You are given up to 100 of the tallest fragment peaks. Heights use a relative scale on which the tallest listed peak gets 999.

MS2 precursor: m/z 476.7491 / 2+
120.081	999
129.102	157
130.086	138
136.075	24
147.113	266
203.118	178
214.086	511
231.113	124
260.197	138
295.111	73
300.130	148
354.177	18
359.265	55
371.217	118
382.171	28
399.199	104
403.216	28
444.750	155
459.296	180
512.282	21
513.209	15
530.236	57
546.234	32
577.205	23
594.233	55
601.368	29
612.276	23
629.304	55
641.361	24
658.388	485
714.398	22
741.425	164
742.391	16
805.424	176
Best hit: FM[Oxidation]GNQVLK, confident
Modified residues: oxidation on M2 | Formula: C42H69N11O12S | Theoretical neutral mass: 951.4848 Da | Precursor mass error: -1.2 ppm | Bonds covered: 6 of 7 | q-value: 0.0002 | Protein match: X-ray repair cross-complementing protein 5 (XRCC5, P13010) | Location: 356-363 | Taxon: Homo sapiens | Order not fixed by the main ion series: N4-Q5
Assigned peaks:
* 120.081 = imm F
* 658.388 = y6
* 147.113 = y1
* 805.424 = y7
* 741.425 = y7-CH4SO
* 129.102 = y1-H2O
* 444.750 = prec-CH4SO++
* 300.130 = internal GNQ
* 260.197 = y2
* 130.086 = y1-NH3
* 231.113 = b2-CH4SO
* 371.217 = y7-CH4SO++
* 399.199 = internal GNQV
* 295.111 = b2
* 530.236 = b5-CH4SO
* 359.265 = y3
* 629.304 = b6-CH4SO
* 594.233 = b5
* 601.368 = y5
* 403.216 = y7++
* 641.361 = y6-NH3
* 577.205 = b5-NH3
* 742.391 = b7-CH4SO

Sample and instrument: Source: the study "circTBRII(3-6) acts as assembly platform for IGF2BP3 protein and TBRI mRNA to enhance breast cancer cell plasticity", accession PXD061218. The biological material was derived from Homo sapiens. Experimental condition: strain: MDA-MB-231; material: cell lysate; extract: RNA pull-down with biotinylated antisense probe, on-bead tryptic digest. The digestion used trypsin. Acquired on Orbitrap Exploris 480 with HCD.